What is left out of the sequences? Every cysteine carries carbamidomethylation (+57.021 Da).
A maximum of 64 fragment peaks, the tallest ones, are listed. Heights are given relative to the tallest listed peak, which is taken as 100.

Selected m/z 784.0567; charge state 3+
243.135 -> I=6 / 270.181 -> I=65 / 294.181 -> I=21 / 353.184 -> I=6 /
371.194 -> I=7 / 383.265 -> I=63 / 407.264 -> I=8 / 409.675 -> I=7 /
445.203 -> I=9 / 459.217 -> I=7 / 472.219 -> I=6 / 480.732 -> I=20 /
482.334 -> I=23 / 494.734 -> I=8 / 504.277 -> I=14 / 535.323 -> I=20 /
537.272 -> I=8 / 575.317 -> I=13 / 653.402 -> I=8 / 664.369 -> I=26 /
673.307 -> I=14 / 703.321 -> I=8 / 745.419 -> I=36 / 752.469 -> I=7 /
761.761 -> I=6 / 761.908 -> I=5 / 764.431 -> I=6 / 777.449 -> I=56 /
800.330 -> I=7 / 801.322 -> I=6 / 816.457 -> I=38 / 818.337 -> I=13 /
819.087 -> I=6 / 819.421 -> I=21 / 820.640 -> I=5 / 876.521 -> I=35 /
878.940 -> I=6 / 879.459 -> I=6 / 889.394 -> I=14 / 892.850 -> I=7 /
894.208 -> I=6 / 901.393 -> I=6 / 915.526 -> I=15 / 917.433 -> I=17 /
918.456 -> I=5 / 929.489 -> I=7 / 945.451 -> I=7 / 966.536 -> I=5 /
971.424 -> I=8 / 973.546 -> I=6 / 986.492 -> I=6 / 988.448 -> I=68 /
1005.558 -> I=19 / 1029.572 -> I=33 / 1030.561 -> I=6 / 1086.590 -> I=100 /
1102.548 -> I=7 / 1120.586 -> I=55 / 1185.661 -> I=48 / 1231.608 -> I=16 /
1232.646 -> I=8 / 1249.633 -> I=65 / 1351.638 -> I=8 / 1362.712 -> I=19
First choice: [Carbamyl]-KREMDDVAIEDEVLEQLFK
Confidence: 0.99
Modifications: carbamylation on the N-terminus | Elemental formula: C101H164N26O36S | Intensity explained: 43% | Neutral mass: 2349.148 Da | Stretches of unproven order: K1-D5
Interpreted peaks:
294.181: y2+
407.264: y3+
535.323: y4+
664.369: y5+
777.449: y6+
876.521: y7+
1005.558: y8+
1120.586: y9+
1249.633: y10+
1362.712: y11+
703.321: b5+
818.337: b6+
409.675: b6++
459.217: b7++
988.448: b8+
494.734: b8++
673.307: b11++
1102.548: b18++
1231.608: y10-H2O+
800.330: b6-H2O+
801.322: b6-NH3+
971.424: b8-NH3+
243.135: int(IE)
353.184: int(LEQ-H2O)
371.194: int(LEQ)

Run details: The sample derives from Homo sapiens. Sample conditions: strain: U2OS; treatment: hydroxyurea; time: 24 h; extract: His10-SUMO-2 conjugate purification (denaturing). Digest: trypsin. The data were collected using HCD fragmentation.